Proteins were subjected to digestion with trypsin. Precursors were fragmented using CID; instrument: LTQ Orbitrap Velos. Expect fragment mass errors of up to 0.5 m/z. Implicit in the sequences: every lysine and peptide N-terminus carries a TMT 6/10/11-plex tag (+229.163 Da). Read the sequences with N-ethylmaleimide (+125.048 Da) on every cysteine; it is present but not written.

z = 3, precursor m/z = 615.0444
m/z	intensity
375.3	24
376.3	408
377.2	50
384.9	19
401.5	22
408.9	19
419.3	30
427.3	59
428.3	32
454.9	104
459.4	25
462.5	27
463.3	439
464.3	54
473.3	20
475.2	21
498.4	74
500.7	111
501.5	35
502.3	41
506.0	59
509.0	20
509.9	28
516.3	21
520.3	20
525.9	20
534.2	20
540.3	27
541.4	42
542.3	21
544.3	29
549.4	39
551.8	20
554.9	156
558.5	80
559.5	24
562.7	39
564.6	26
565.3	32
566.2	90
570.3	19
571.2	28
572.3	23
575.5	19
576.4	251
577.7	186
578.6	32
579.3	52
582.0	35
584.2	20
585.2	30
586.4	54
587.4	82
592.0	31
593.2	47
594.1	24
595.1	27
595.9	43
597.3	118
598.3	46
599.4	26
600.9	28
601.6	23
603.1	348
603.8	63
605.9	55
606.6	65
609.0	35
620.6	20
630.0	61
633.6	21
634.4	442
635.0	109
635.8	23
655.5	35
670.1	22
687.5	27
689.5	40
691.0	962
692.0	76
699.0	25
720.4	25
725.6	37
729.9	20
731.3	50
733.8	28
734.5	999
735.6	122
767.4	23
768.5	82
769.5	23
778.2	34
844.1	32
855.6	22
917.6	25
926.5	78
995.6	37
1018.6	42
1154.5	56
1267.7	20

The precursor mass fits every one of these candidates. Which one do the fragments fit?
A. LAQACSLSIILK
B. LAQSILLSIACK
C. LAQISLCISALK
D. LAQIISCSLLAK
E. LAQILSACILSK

Best fit: E
Matched b and y ions per candidate: 4 for A, 4 for B, 6 for C, 6 for D and 14 for E.

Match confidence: high, 99%
Peak annotations:
376.3: y1
463.3: y2
576.4: y3
689.5: y4
917.6: y5
655.5: b4
768.5: b5
855.6: b6
926.5: b7
1154.5: b8
577.7: b8++
1267.7: b9
634.4: b9++
691.0: b10++
734.5: b11++
454.9: b7-H2O++
377.2: y1 13C
464.3: y2 13C
769.5: b5 13C